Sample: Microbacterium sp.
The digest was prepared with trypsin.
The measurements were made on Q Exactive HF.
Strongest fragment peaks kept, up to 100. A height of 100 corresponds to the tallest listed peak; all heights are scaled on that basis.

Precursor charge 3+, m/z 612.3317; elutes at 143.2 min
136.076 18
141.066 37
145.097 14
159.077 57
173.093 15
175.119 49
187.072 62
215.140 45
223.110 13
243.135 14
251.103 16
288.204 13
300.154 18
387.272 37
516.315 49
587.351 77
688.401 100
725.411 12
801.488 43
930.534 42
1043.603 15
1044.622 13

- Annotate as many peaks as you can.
  175.119 y1+; 288.204 y2+; 387.272 y3+; 516.315 y4+; 587.351 y5+; 688.401 y6+; 801.488 y7+; 930.534 y8+; 1043.603 y9+; 187.072 b2+; 300.154 b3+; 159.077 a2+; 145.097 internal-TA-CO; 173.093 internal-TA; 215.140 internal-IT; 223.110 internal-SY-CO; 243.135 internal-EL; 251.103 internal-SY; 136.076 immonium Y

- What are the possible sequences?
  GELESYLIEITAEVLR 0.99

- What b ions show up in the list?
  b2 and b3.

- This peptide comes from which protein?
  6-phosphogluconate dehydrogenase, decarboxylating (DC432_08970, A0A2T7WGL4, Microbacterium testaceum), residues 274 to 289 (shared; other genes: 4).